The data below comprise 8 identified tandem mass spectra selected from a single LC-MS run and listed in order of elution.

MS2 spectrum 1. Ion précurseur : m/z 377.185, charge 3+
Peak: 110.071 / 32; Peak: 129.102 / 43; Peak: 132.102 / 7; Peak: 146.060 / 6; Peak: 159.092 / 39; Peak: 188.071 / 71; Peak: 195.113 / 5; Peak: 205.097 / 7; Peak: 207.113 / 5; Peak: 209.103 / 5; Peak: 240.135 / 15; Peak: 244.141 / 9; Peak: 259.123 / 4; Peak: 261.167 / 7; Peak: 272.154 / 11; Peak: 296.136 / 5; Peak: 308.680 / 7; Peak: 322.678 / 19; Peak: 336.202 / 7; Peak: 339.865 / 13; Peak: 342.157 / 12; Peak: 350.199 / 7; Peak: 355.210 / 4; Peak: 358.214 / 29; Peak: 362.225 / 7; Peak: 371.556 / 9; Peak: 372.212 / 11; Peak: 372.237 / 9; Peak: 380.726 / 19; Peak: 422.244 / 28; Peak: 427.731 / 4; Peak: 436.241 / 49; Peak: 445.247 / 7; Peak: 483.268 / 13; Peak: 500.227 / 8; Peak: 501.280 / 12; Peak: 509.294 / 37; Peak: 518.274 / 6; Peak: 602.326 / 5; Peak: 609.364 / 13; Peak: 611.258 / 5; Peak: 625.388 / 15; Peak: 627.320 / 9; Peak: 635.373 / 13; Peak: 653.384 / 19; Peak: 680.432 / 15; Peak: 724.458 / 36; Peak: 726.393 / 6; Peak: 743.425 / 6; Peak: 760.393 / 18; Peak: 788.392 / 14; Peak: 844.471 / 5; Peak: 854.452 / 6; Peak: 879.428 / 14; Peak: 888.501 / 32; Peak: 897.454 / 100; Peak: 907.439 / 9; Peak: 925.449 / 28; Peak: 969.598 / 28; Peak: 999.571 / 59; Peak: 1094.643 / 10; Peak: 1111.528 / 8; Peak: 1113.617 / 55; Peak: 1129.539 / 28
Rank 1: RSKEESAHW (confidence 0.99)
Formula: C48H72N16O16
Intensity explained: 30%
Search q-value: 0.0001
Ion assignments: 110.07 Imm-H | 159.09 Imm-W | 205.10 y1+ | 244.14 b2+ | 342.16 y2+ | 355.21 b3-NH3+ | 372.24 b3+ | 483.27 b4-H2O+ | 500.23 y4+ | 501.28 b4+ | 611.26 y5-H2O+ | 760.39 a7+ | 788.39 b7+ | 897.45 a8+ | 907.44 b8-H2O+ | 925.45 b8+ | 1129.54 p+

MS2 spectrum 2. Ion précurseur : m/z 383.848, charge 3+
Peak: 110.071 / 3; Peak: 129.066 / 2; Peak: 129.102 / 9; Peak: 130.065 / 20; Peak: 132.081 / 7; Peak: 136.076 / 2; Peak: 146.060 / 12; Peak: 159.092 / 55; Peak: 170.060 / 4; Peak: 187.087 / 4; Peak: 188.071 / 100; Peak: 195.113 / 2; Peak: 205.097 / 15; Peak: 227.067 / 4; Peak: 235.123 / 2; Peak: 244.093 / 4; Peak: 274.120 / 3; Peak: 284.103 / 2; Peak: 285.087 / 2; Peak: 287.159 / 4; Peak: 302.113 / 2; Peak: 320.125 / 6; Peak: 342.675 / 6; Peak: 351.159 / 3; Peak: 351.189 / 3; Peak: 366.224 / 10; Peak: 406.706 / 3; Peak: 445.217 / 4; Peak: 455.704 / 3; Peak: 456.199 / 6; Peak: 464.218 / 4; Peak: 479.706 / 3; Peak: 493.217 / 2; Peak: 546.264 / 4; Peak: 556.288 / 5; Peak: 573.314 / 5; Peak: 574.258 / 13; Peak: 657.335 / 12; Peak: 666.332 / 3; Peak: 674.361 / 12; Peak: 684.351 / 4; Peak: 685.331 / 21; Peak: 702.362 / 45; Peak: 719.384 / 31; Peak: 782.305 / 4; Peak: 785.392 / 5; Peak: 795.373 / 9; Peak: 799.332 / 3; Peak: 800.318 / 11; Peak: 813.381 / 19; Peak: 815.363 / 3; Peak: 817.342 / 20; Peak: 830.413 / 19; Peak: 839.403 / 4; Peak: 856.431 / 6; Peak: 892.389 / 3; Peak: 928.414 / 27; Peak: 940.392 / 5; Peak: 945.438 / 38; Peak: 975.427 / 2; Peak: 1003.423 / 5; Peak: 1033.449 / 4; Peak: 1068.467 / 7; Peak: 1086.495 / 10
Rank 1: KSRGSGEQDW (confidence 0.90)
Formula: C47H72N16O18
Intensity explained: 36%
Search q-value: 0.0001
Ion assignments: 159.09 Imm-W | 187.09 y1-H2O+ | 205.10 y1+ | 244.09 internal-QD | 287.16 b6++ | 302.11 y2-H2O+ | 320.13 y2+ | 342.68 b7-H2O++ | 406.71 b8-H2O++ | 464.22 b9-H2O++ | 556.29 b6-NH3+ | 573.31 b6+ | 685.33 b7-NH3+ | 813.38 b8-NH3+ | 830.41 b8+ | 928.41 b9-NH3+ | 945.44 b9+ | 1003.42 y9-H2O+

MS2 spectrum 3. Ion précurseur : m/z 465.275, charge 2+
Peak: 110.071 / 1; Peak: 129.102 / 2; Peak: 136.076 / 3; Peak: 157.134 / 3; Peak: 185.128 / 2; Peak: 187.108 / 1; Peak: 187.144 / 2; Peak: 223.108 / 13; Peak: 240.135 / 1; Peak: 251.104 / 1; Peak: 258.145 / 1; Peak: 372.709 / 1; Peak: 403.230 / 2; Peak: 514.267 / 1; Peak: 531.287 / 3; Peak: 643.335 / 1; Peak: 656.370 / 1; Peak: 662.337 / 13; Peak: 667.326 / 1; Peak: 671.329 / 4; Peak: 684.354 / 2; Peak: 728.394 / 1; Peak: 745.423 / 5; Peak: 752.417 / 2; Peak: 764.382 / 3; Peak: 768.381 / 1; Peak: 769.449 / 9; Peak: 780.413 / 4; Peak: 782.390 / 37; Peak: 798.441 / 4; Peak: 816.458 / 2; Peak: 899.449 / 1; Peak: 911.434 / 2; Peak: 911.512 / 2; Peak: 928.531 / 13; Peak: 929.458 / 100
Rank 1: IATLQKNAA (confidence 0.90)
Formula: C40H72N12O13
Intensity explained: 9%
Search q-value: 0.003
Ion assignments: 157.13 a2+ | 185.13 b2+ | 403.23 y4+ | 514.27 y5-NH3+ | 531.29 y5+ | 728.39 y7-NH3+ | 745.42 y7+ | 798.44 y8-H2O+ | 816.46 y8+

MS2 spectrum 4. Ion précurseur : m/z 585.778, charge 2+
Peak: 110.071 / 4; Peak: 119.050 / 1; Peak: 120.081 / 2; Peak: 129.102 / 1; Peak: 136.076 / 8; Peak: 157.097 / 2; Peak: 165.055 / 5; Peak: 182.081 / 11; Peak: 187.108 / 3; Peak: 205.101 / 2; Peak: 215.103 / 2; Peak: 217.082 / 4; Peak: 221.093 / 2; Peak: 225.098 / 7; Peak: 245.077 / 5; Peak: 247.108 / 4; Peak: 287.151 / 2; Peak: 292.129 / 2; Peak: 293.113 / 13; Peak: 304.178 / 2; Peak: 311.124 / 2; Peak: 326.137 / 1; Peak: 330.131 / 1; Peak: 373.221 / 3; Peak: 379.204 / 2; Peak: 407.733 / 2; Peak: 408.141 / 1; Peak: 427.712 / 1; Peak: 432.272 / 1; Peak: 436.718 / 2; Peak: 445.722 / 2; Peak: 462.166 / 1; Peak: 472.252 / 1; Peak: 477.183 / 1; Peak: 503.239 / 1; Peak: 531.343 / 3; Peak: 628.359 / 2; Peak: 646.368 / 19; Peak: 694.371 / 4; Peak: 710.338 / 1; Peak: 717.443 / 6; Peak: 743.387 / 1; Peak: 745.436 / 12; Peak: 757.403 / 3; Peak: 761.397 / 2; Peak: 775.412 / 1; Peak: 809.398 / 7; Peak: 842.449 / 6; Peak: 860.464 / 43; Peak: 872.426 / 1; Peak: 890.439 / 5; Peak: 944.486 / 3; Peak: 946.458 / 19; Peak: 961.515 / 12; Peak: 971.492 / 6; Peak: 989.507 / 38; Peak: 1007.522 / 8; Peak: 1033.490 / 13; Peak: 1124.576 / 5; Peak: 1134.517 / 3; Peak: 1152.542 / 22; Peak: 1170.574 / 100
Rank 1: HSHDLQRMF (confidence 0.90)
Formula: C50H75N17O14S
Intensity explained: 13%
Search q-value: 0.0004
Ion assignments: 110.07 Imm-H | 120.08 Imm-F | 225.10 b2+ | 477.18 b4+ | 503.24 b8++ | 694.37 y5+ | 809.40 y6+ | 946.46 y7+ | 1033.49 y8+
Likely interfering peptide: FRKVDVDEY/2 at m/z 585.79, with 182.08 y1+ | 304.18 b2+ | 311.12 y2+ | 432.27 b3+ | 531.34 b4+ | 646.37 b5+ | 745.44 b6+ | 860.46 b7+ | 989.51 b8+

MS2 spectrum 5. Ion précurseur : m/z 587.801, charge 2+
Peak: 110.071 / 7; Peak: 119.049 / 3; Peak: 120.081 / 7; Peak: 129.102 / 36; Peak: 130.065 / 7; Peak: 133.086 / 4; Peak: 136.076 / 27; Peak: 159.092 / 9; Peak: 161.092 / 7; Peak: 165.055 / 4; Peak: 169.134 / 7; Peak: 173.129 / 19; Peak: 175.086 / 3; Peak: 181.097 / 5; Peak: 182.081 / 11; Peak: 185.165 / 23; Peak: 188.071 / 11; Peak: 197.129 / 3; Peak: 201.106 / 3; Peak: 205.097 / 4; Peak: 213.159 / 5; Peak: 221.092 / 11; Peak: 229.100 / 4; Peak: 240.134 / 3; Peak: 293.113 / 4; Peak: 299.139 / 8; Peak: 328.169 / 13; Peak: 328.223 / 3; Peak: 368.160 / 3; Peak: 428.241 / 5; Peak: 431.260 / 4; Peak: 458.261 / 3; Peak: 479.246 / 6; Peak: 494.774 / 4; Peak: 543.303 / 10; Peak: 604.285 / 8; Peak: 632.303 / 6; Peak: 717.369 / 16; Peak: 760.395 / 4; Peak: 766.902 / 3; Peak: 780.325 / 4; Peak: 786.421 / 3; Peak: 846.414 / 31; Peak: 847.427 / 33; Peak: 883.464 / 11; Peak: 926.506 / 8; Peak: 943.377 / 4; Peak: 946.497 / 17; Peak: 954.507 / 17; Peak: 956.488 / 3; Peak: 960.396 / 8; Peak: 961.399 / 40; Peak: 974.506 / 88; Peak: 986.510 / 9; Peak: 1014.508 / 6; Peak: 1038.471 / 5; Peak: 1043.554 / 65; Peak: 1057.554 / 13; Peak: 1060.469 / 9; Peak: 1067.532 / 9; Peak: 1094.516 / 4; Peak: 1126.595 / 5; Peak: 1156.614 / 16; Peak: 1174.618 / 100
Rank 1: MPVSKPTSWAA (confidence 0.99)
Formula: C53H83N13O15S
Intensity explained: 24%
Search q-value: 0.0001
Ion assignments: 159.09 Imm-W | 161.09 y2+ | 201.11 a2+ | 229.10 b2+ | 328.17 b3+ | 543.30 b5+ | 632.30 y6+ | 760.40 y7+ | 847.43 y8+ | 946.50 y9+ | 986.51 a9+ | 1014.51 b9+ | 1043.55 y10+ | 1067.53 b10-H2O+
Likely interfering peptide: SIKELNERW/2 at m/z 587.82, with 205.10 y1+ | 458.26 b4+ | 604.29 y4+ | 717.37 y5+ | 846.41 y6+ | 974.51 y7+

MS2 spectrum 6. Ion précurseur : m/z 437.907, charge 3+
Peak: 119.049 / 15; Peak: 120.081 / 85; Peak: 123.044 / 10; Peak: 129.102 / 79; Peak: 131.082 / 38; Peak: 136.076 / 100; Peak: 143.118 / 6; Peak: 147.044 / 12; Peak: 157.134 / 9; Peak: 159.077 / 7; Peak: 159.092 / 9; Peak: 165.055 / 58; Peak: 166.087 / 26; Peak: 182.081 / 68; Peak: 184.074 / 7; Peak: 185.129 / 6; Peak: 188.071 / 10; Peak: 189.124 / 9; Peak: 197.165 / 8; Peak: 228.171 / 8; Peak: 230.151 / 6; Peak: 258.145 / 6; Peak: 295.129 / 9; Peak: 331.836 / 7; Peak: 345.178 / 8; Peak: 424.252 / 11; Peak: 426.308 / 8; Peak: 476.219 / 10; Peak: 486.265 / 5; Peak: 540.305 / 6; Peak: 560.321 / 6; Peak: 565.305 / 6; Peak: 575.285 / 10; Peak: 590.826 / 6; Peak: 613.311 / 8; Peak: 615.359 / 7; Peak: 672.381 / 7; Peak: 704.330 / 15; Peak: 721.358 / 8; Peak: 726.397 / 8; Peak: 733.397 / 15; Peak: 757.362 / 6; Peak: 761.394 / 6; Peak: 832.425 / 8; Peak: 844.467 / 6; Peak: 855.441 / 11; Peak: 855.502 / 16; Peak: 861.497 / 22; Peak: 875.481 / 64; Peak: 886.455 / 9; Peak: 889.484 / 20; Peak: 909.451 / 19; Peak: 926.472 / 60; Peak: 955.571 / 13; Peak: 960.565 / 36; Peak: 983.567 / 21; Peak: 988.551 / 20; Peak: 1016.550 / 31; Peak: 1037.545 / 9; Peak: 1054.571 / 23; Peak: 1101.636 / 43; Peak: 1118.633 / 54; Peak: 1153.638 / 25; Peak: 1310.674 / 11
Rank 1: SAVKAELRQYF (confidence 0.99)
Formula: C60H94N16O17
Intensity explained: 38%
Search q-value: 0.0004
Ion assignments: 120.08 Imm-F | 131.08 a2+ | 136.08 Imm-Y | 159.08 b2+ | 166.09 y1+ | 230.15 a3+ | 258.15 b3+ | 565.31 b10-NH3++ | 613.31 y4+ | 726.40 y5+ | 855.44 y6+ | 855.50 b8+ | 909.45 y7-NH3+ | 926.47 y7+ | 955.57 a9+ | 983.57 b9+ | 1037.55 y8-NH3+ | 1054.57 y8+ | 1153.64 y9+
Likely interfering peptide: KTDMVEKALLY/3 at m/z 437.57, with 182.08 y1+ | 345.18 b3+ | 476.22 b4+ | 575.29 b5+ | 704.33 b6+ | 832.43 b7+ | 1016.55 b9+

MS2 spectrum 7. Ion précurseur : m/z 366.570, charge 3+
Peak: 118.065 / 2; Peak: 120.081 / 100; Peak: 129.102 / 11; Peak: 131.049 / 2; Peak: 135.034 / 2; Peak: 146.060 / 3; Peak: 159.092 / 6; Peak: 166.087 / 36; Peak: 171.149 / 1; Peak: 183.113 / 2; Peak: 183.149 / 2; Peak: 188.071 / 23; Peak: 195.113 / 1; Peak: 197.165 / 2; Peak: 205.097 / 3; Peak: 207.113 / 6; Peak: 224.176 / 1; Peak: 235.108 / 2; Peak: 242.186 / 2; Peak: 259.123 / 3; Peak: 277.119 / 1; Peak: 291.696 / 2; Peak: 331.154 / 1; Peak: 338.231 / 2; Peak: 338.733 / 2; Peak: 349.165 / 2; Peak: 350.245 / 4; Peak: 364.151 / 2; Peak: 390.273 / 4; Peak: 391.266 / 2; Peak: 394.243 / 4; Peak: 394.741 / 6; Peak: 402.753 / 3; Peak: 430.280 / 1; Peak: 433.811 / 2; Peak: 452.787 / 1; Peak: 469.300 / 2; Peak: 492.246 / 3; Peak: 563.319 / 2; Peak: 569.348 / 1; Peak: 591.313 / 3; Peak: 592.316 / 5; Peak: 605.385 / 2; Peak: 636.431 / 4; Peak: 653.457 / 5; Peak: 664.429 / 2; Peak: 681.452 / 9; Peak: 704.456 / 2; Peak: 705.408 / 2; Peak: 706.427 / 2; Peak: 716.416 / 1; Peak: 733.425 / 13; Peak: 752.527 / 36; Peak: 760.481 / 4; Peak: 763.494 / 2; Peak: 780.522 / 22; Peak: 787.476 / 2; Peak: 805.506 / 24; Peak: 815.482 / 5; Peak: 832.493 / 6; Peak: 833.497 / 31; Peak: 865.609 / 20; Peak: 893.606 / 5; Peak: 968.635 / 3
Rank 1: VGRRLVVIW (confidence 0.90)
Formula: C52H88N16O10
Intensity explained: 27%
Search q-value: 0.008
Ion assignments: 129.10 a2+ | 159.09 Imm-W | 205.10 y1+ | 291.70 b5++ | 469.30 b4+ | 653.46 a6+ | 664.43 b6-NH3+ | 681.45 b6+ | 752.53 a7+ | 763.49 b7-NH3+ | 780.52 b7+ | 865.61 a8+ | 893.61 b8+

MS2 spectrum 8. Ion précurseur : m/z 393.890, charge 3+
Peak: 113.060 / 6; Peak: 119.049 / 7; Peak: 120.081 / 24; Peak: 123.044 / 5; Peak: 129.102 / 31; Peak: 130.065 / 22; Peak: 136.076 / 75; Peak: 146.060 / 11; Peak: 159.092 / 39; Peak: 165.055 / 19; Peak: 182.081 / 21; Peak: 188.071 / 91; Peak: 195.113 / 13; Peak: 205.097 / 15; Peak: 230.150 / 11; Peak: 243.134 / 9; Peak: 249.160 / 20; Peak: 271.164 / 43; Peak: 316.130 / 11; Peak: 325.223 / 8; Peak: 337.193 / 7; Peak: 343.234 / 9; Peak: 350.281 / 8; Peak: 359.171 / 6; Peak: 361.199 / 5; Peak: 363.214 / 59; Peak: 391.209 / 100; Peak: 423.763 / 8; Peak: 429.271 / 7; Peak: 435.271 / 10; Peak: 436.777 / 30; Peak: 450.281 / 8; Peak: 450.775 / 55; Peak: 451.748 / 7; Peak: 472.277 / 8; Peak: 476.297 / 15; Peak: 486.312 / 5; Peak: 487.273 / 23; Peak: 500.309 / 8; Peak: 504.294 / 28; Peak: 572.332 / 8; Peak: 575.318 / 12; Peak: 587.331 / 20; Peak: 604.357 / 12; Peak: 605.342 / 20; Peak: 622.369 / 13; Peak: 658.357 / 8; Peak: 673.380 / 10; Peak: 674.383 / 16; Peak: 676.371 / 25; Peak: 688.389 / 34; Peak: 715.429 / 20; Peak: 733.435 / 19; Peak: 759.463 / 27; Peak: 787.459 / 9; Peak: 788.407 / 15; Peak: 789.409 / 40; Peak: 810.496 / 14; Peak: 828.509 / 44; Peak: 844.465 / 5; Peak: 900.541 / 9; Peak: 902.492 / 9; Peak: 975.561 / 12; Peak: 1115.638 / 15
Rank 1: RSFLTKLEW (confidence 0.99)
Formula: C56H86N14O14
Intensity explained: 39%
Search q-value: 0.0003
Ion assignments: 120.08 Imm-F | 159.09 Imm-W | 205.10 y1+ | 316.13 y2-H2O+ | 325.22 internal-LTK-H2O | 343.23 internal-LTK | 363.21 a3+ | 391.21 b3+ | 423.76 b7++ | 472.28 internal-TKLE | 476.30 a4+ | 504.29 b4+ | 575.32 y4+ | 587.33 b5-H2O+ | 605.34 b5+ | 658.36 y5-H2O+ | 676.37 y5+ | 715.43 b6-H2O+ | 733.44 b6+ | 828.51 b7-H2O+ | 975.56 b8+
Likely interfering peptide: IYLDTHFRL/3 at m/z 393.22, with 435.27 y3+ | 572.33 y4+ | 673.38 y5+ | 788.41 y6+

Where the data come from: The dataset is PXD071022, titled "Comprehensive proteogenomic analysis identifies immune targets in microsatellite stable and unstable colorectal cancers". The material is from Homo sapiens. Recorded for this sample: material: primary tumor tissue (colon); clinical group: colorectal adenocarcinoma; extract: HLA class I peptides (W6/32 immunoprecipitation). No digest: the peptides were measured without adding a protease. Tandem mass spectra were obtained on Orbitrap Ascend.